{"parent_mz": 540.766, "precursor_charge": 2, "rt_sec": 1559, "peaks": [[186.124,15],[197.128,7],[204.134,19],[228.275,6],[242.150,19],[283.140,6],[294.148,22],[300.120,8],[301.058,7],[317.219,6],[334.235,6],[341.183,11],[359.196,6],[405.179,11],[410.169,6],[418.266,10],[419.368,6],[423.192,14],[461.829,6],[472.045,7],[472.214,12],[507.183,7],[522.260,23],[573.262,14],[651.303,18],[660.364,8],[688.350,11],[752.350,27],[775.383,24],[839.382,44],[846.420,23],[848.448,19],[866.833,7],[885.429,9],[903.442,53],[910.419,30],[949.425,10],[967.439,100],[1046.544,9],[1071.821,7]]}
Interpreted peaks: y2 = 294.148 | y3 = 423.192 | y4 = 522.260 | y5 = 651.303 | y6 = 752.350 | y7 = 839.382 | y8 = 910.419 | y9 = 967.439 | b3 = 242.150 | y3-H2O = 405.179 | y6-CH4SO = 688.350 | y7-CH4SO = 775.383 | y8-CH4SO = 846.420 | y9-CH4SO = 903.442 | y9-H2O = 949.425
Proposed sequence: IGASTEVEM[Oxidation]K, almost certain, 99%
Elemental formula: C44H77N11O18S; Calculated mass: 1079.5169 Da; Bonds covered: 8 of 9; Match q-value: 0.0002; Protein: Chaperonin GroEL (groEL, Q8KF02); Protein positions: 381-390; Protein's organism: Chlorobaculum tepidum

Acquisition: Derived from Chlorobaculum tepidum TLS. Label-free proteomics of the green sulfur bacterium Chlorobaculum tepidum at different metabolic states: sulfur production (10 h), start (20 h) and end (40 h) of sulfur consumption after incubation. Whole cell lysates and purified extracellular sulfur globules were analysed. Sample details: material: extracellular sulfur globules; time: 20 hours post incubation. The digest was prepared with trypsin. MS/MS fragmentation: HCD.